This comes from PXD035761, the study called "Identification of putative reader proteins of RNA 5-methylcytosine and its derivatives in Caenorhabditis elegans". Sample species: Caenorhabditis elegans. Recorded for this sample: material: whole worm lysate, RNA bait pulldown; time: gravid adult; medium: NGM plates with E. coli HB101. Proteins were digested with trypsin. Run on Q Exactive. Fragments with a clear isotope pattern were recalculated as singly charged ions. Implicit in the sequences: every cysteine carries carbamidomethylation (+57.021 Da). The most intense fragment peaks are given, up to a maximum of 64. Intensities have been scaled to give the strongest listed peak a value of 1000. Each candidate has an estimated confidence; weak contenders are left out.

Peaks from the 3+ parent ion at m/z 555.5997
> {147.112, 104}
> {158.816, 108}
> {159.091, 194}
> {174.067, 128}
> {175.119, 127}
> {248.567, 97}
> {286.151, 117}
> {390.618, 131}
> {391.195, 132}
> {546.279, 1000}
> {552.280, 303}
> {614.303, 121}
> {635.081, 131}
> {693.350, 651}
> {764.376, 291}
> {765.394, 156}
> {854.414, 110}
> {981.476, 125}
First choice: EVQNVAEMAFGWQR 0.90
Molecular formula: C73H109N21O22S
Intensity explained: 67%
Protein: WD_REPEATS_REGION domain-containing protein (CELE_Y45F10D.7, O62477)
Location: 369-382
Order not fixed by the main ion series: E1-M8, G11-Q13
Labelled peaks: {"y(1)": 175.119, "y(4)": 546.279, "y(5)": 693.350, "y(6)": 764.376, "y(2)-NH3": 286.151, "b(5)-H2O": 552.280, "imm. W": 159.091}